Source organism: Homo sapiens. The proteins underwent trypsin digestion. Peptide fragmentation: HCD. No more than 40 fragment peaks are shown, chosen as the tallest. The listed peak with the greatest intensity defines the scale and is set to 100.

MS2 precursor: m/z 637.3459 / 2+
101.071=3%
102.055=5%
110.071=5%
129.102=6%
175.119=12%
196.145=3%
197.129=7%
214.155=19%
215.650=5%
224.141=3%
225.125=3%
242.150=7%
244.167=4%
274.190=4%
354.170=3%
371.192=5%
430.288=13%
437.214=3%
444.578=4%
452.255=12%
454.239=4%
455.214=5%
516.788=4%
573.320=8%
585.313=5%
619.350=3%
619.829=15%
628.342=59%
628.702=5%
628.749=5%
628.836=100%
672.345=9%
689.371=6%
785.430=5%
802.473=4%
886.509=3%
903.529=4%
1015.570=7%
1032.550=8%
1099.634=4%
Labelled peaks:
175.119 y1 +R
274.190 y2 +V
430.288 y3 +R
689.371 y6 +SGD
452.255 y8++ +TL
1032.550 y9 +E
573.320 y10++ +L
242.150 b2 +QL
371.192 b3 +E
585.313 b5 +TL
672.345 b6 +S
785.430 y7-NH3
224.141 b2-H2O
225.125 b2-NH3
354.170 b3-NH3
454.239 b4-H2O
455.214 b4-NH3
101.071 a1
214.155 a2
628.342 p-H2O++
628.836 p-NH3++
102.055 imm(E)
Candidate: QLETLSGDRVR
Confidence in the match: 0.99
Intensity explained: 77%
Order not fixed by the main ion series: T4-L5, G7-D8